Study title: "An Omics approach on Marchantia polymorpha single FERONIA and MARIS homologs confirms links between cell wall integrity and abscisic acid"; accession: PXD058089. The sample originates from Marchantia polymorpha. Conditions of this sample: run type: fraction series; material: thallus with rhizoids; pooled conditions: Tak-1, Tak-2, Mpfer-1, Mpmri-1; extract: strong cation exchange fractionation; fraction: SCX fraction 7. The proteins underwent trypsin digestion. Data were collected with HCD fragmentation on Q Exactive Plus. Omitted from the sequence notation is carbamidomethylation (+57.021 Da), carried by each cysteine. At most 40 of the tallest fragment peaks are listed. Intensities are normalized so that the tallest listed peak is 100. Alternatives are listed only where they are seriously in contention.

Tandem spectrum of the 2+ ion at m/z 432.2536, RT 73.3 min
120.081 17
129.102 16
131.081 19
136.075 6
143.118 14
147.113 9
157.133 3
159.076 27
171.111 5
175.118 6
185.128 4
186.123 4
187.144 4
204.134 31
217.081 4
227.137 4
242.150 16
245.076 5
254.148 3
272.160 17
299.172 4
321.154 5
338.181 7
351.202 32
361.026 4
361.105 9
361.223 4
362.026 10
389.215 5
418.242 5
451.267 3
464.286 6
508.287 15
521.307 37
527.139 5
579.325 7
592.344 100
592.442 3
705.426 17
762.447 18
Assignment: TGIAGLFGK (confidence 0.99)
Modifications: none | Formula: C40H66N10O11 | Bond coverage: 8 of 8 | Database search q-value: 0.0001 | Measured neutral mass: 862.493 Da
Identified fragments:
- 147.113: y1
- 204.134: y2
- 351.202: y3
- 464.286: y4
- 521.307: y5
- 592.344: y6
- 705.426: y7
- 762.447: y8
- 159.076: b2
- 272.160: b3
- 129.102: y1-H2O
- 186.123: y2-H2O
- 254.148: b3-H2O
- 131.081: a2
- 143.118: internal GI-CO
- 157.133: internal IA-CO
- 171.111: internal GI
- 185.128: internal IA
- 242.150: internal GIA
- 299.172: internal GIAG
- 389.215: internal AGLF
- 120.081: immonium F